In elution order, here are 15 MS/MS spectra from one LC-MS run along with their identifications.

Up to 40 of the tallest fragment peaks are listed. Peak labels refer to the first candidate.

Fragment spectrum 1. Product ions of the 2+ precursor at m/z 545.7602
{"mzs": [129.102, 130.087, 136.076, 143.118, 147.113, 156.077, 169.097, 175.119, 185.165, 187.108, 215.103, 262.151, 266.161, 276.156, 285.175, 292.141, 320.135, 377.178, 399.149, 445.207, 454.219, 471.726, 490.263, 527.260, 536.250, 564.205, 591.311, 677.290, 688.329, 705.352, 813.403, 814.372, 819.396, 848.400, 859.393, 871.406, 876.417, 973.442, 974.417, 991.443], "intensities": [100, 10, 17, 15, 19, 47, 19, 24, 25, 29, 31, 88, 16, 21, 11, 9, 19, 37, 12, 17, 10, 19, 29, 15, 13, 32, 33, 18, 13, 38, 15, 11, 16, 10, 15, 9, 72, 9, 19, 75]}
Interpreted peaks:
ion	m/z
y1	175.12
y2	262.15
y3	377.18
y4	490.26
y5	591.31
y6	705.35
y7	819.40
y8	876.42
y9	991.44
b2	215.10
y6-NH3	688.33
y8-NH3	859.39
y9-H2O	973.44
y9-NH3	974.42
a2	187.11
Suggested sequence: VDGNNTIDSR (99%)
Chemical formula: C42H71N15O19; Intensity explained: 51%

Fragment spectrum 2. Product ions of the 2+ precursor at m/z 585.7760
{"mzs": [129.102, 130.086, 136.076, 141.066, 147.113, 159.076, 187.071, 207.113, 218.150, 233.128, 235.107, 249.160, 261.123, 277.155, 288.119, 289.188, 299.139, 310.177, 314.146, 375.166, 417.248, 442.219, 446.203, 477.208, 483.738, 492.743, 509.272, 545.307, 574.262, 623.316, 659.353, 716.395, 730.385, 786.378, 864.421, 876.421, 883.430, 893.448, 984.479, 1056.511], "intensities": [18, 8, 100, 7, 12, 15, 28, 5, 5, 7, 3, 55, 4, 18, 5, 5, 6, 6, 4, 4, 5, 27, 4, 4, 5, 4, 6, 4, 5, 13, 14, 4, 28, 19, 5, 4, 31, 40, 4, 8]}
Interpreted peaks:
ion	m/z
y1	147.11
y2	310.18
y4	509.27
y5	623.32
y6	786.38
y7	883.43
y7++	442.22
y8	984.48
y8++	492.74
b2	187.07
b3	288.12
y1-H2O	129.10
y1-NH3	130.09
y8-H2O++	483.74
a2	159.08
int. PY-CO	233.13
int. PY	261.12
int. NAQ	314.15
int. PYN	375.17
int. PYNA	446.20
int. YNAQ	477.21
int. PYNAQ	574.26
imm Y	136.08
Suggested sequence: GETPYNAQYK (99%)
Chemical formula: C52H75N13O18; Intensity explained: 61%

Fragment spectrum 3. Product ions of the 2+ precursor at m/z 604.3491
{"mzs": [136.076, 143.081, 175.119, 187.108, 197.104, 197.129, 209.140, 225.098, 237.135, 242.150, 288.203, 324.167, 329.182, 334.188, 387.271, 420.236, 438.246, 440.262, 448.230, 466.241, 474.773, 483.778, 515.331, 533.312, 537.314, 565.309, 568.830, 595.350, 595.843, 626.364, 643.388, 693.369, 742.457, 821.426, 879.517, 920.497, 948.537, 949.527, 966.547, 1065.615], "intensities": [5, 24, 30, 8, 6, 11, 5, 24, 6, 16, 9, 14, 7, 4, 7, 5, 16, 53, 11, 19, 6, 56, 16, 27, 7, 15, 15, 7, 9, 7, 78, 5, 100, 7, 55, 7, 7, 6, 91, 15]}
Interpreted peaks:
ion	m/z
y1	175.12
y2	288.20
y3	387.27
y4	515.33
y5	643.39
y6	742.46
y7	879.52
y7++	440.26
y8	966.55
y8++	483.78
y9	1065.62
y9++	533.31
y10++	568.83
b2	143.08
b3	242.15
b4	329.18
b5	466.24
b6	565.31
b7	693.37
b8	821.43
b9	920.50
y5-NH3	626.36
y8-H2O	948.54
y8-NH3	949.53
y8-H2O++	474.77
b5-H2O	448.23
a5	438.25
a6	537.31
prec-H2O++	595.35
int. VS	187.11
int. SH-CO	197.10
int. HV-CO	209.14
int. SH	225.10
int. HV	237.14
int. VSH	324.17
Suggested sequence: AAVSHVQQVLR (99%)
Chemical formula: C52H90N18O15; Intensity explained: 96%

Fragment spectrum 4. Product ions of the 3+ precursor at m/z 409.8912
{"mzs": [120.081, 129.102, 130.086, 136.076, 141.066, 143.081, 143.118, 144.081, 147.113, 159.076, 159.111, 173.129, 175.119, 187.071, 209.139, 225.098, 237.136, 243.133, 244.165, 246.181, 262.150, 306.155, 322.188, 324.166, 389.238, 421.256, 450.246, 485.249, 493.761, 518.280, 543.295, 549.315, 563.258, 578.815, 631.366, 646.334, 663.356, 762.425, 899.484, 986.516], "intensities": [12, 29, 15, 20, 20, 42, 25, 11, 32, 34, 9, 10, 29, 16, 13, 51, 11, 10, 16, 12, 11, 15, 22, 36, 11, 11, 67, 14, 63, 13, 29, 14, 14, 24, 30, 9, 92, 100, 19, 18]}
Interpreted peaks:
ion	m/z
y1	175.12
y2	322.19
y3	421.26
y4	549.32
y5	663.36
y6	762.43
y7	899.48
y7++	450.25
y8	986.52
y8++	493.76
y9++	543.30
y10++	578.82
b2	143.08
y5-NH3	646.33
y8-NH3++	485.25
int. HV-CO	209.14
int. SH	225.10
int. HV	237.14
int. VSH-H2O	306.16
int. VSH	324.17
imm F	120.08
Suggested sequence: AAVSHVNQVFR (99%)
Chemical formula: C54H86N18O15; Intensity explained: 67%

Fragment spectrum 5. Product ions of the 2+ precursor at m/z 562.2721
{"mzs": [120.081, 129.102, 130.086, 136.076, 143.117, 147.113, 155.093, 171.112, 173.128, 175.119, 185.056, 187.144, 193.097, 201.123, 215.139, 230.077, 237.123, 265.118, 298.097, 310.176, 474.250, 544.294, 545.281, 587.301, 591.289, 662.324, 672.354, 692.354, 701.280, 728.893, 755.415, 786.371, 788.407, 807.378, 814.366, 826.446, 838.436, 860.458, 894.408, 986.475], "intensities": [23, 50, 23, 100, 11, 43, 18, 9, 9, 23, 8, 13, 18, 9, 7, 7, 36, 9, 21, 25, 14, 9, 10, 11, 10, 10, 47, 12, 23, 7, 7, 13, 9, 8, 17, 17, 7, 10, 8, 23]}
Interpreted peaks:
ion	m/z
y1	147.11
y2	310.18
y7	755.42
y8	826.45
y9	986.48
b2	298.10
b7	701.28
b8	814.37
y1-H2O	129.10
y1-NH3	130.09
a8	786.37
int. GL-CO	143.12
int. GL	171.11
imm F	120.08
imm Y	136.08
Suggested sequence: HC(cam)AGFAGLYK (99%)
Chemical formula: C51H74N14O13S; Intensity explained: 55%

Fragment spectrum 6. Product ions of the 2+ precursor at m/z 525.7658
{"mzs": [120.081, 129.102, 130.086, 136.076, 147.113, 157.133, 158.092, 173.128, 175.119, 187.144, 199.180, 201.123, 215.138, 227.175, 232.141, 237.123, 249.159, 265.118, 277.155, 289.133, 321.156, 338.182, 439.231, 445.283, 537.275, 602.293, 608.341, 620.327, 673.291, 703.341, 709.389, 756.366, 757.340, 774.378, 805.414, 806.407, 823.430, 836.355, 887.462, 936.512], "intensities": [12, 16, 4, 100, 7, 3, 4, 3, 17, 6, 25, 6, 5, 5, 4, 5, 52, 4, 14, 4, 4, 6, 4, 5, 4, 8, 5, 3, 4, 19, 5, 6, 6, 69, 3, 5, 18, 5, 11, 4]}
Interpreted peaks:
ion	m/z
y1	175.12
y2	338.18
y3	439.23
y4	602.29
y5	703.34
y6	774.38
y7	887.46
b2	277.16
y1-NH3	158.09
y2-NH3	321.16
y6-H2O	756.37
a2	249.16
int. TY-CO	237.12
int. TY	265.12
imm Y	136.08
Suggested sequence: YLATYTYR (99%)
Chemical formula: C50H71N11O14; Intensity explained: 66%

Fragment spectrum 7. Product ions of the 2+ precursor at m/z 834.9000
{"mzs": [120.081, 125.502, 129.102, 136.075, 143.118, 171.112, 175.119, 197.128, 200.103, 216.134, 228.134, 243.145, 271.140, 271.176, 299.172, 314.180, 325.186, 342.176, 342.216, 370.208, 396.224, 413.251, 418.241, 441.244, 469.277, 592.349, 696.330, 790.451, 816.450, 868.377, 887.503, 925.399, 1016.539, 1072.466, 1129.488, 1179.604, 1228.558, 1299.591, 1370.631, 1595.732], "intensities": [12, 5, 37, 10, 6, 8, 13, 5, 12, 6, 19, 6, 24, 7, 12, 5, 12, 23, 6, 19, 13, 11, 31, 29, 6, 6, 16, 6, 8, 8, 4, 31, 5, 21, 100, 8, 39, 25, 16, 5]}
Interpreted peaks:
ion	m/z
y1	175.12
y4	418.24
y6	696.33
y8	868.38
y9	925.40
y10	1072.47
y11	1129.49
y12	1228.56
y13	1299.59
y14	1370.63
b2	171.11
b3	228.13
b4	299.17
b5	370.21
b6	441.24
a2	143.12
a4	271.18
a5	342.22
a6	413.25
int. AGA	200.10
int. AGAA	271.14
imm F	120.08
imm Y	136.08
Suggested sequence: VAGAAAVGFGGDYDGVSR (99%)
Chemical formula: C72H109N21O25; Intensity explained: 75%

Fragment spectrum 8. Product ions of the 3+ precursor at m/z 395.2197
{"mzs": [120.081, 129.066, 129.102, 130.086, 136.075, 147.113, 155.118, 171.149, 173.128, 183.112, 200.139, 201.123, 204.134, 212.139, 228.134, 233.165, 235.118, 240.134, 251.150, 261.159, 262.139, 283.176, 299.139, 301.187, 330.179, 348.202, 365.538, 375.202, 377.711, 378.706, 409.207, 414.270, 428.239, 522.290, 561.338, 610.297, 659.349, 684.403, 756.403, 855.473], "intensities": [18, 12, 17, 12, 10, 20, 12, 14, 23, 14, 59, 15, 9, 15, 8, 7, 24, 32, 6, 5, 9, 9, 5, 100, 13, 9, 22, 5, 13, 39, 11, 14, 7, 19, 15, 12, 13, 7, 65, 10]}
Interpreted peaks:
ion	m/z
y1	147.11
y2	262.14
y3	409.21
y4	522.29
y5	659.35
y5++	330.18
y6	756.40
y6++	378.71
y7	855.47
y7++	428.24
b2	129.07
y1-H2O	129.10
y1-NH3	130.09
int. PHL	348.20
int. PHLFD	610.30
imm F	120.08
Suggested sequence: AGTVVPHLFDK (99%)
Chemical formula: C55H86N14O15; Intensity explained: 39%

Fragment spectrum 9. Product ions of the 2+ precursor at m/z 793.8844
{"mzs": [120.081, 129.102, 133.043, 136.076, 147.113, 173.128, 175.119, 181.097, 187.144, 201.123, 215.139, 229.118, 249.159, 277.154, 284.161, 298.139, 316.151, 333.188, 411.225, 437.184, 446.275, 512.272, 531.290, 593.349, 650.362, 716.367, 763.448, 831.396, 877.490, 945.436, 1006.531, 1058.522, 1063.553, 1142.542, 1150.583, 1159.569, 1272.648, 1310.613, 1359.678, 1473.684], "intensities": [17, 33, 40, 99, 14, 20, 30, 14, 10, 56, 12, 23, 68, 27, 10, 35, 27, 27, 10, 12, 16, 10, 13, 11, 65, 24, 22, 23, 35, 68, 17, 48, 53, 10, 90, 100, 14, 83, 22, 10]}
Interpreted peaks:
ion	m/z
y1	175.12
y3	333.19
y4	446.28
y6	650.36
y7	763.45
y8	877.49
y9	1006.53
y10	1063.55
y11	1150.58
y12	1310.61
y13	1473.68
b2	277.15
b3	437.18
a2	249.16
int. IS-CO	173.13
int. IS	201.12
imm F	120.08
imm C(cam)	133.04
imm Y	136.08
Suggested sequence: IYC(cam)SGENLGFISAR (99%)
Chemical formula: C69H107N19O22S; Intensity explained: 60%

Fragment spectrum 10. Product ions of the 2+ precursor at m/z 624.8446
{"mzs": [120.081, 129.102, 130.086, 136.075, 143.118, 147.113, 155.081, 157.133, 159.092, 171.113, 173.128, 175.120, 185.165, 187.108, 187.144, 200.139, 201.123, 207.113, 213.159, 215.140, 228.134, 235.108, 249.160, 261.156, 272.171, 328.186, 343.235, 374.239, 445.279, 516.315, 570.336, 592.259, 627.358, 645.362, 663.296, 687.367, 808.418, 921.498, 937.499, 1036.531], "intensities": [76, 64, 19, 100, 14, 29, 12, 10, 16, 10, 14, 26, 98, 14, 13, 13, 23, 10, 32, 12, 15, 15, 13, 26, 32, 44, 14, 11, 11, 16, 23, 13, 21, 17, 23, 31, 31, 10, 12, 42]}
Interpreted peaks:
ion	m/z
y1	147.11
y2	261.16
y3	374.24
y4	445.28
y5	516.32
y6	645.36
y7	808.42
y8	921.50
y9	1036.53
b2	213.16
b3	328.19
y1-H2O	129.10
y1-NH3	130.09
a2	185.17
int. IN-CO	200.14
int. IN	228.13
imm Y	136.08
Suggested sequence: LVDLYEAAINK (99%)
Chemical formula: C57H93N13O18; Intensity explained: 56%

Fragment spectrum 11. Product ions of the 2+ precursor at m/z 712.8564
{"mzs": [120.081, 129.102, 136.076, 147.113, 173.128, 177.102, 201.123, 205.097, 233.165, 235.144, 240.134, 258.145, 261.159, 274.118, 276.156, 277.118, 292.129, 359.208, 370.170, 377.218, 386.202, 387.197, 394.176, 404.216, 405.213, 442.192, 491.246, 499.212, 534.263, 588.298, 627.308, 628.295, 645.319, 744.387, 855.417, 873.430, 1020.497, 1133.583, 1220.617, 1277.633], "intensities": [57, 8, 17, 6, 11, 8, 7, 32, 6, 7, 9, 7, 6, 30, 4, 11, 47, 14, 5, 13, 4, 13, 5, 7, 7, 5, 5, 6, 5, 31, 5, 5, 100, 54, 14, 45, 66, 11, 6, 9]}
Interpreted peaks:
ion	m/z
y1	147.11
y2	276.16
y3	404.22
y4	491.25
y5	588.30
y6	645.32
y7	744.39
y8	873.43
y9	1020.50
y10	1133.58
y11	1220.62
y12	1277.63
b2	205.10
b3	292.13
b4	405.21
y1-H2O	129.10
y2-H2O	258.15
y3-H2O	386.20
y6-H2O	627.31
y6-NH3	628.30
y8-H2O	855.42
b3-H2O	274.12
a2	177.10
a4	377.22
int. SL-CO	173.13
int. SL	201.12
int. LF-CO	233.17
int. LF	261.16
int. FE	277.12
int. GPSQ	370.17
int. PSQE	442.19
imm F	120.08
Suggested sequence: FGSLFEVGPSQEK (99%)
Chemical formula: C65H97N15O21; Intensity explained: 89%

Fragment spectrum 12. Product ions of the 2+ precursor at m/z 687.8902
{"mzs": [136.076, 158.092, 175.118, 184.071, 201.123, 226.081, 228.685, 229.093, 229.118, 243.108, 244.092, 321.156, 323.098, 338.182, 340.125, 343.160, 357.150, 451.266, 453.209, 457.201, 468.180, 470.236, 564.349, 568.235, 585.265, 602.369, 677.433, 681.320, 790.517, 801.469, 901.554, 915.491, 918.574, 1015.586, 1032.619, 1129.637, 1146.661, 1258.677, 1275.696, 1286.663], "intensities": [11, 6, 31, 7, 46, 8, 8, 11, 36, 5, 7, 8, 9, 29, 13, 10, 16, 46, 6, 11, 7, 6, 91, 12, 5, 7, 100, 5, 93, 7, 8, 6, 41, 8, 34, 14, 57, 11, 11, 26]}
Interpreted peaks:
ion	m/z
y1	175.12
y2	338.18
y3	451.27
y4	564.35
y5	677.43
y6	790.52
y7	918.57
y8	1032.62
y9	1146.66
y10	1275.70
b2	229.12
b3	343.16
b4	457.20
b5	585.27
y1-NH3	158.09
y2-NH3	321.16
y7-NH3	901.55
y8-NH3	1015.59
y9-NH3	1129.64
y10-NH3	1258.68
b5-NH3	568.24
b6-NH3	681.32
a2	201.12
int. EN-H2O	226.08
int. NN	229.09
int. NQ	243.11
int. EN	244.09
int. NNQ	357.15
int. NNQL	470.24
imm Y	136.08
Suggested sequence: VENNQLIILYR (99%)
Chemical formula: C62H103N17O18; Intensity explained: 89%

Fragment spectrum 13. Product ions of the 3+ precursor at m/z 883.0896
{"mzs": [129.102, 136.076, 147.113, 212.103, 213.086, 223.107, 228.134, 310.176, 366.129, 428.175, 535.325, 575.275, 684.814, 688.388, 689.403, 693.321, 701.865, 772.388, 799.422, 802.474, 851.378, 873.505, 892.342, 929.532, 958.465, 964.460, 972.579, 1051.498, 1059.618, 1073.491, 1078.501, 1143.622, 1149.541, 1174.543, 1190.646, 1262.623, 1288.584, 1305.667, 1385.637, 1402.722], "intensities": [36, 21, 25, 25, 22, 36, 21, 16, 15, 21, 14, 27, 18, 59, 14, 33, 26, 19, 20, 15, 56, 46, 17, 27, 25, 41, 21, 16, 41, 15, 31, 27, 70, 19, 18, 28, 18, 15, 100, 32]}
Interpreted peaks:
ion	m/z
y1	147.11
y2	310.18
y6	772.39
y7	958.47
y8	1073.49
y9	1174.54
y10	1288.58
y11	1385.64
y11++	693.32
b7	851.38
b8	964.46
b9	1078.50
b10	1149.54
b10++	575.28
b11	1262.62
y1-H2O	129.10
y11-NH3++	684.81
int. PN	212.10
int. IN	228.13
int. PNTD	428.18
imm Y	136.08
Suggested sequence: KFTSEEEINALPNTDWYDLAYK (99%)
Chemical formula: C121H175N27O40; Intensity explained: 58%

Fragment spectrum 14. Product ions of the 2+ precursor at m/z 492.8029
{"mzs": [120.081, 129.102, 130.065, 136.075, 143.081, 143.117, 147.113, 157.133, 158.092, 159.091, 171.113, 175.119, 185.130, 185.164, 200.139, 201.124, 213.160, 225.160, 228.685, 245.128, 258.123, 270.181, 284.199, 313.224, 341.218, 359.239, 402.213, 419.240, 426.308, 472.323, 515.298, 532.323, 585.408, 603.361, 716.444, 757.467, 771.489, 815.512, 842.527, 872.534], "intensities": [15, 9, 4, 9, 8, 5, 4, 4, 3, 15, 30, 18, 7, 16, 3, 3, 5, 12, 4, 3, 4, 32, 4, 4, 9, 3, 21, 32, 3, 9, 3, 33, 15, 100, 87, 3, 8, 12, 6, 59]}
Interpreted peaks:
ion	m/z
y1	175.12
y3	359.24
y4	472.32
y5	585.41
y6	771.49
y7	842.53
b2	143.08
y1-NH3	158.09
imm W	159.09
Suggested sequence: AAAWLLLAR (90%)
Chemical formula: C47H77N13O10; Intensity explained: 14%

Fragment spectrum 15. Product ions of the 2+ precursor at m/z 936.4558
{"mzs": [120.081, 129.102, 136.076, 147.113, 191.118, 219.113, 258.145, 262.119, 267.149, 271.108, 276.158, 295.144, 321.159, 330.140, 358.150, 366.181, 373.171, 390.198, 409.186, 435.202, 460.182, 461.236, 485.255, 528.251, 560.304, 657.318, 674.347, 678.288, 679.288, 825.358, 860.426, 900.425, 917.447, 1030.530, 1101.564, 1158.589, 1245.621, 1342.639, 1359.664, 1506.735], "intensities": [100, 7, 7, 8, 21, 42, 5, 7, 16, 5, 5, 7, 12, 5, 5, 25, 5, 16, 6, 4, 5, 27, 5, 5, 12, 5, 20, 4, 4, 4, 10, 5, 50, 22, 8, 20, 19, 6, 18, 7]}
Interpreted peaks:
ion	m/z
y1	147.11
y2	276.16
y3	390.20
y4	461.24
y5	560.30
y6	674.35
y7	860.43
y8	917.45
y9	1030.53
y10	1101.56
y11	1158.59
y12	1245.62
y13	1359.66
y14	1506.74
b2	219.11
b3	366.18
y1-H2O	129.10
y2-H2O	258.15
y3-NH3	373.17
y6-NH3	657.32
y8-NH3	900.43
y13-NH3	1342.64
b8-NH3	825.36
a2	191.12
int. FN	262.12
int. FF-CO	267.15
int. FF	295.14
int. NSGA	330.14
int. GWN	358.15
int. FFN	409.19
imm F	120.08
Suggested sequence: FAFFNSGAIGWNVANEK (99%)
Chemical formula: C88H122N22O24; Intensity explained: 91%

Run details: Enzyme: trypsin. The instrument in this experiment was Q Exactive HF; ions were fragmented by HCD.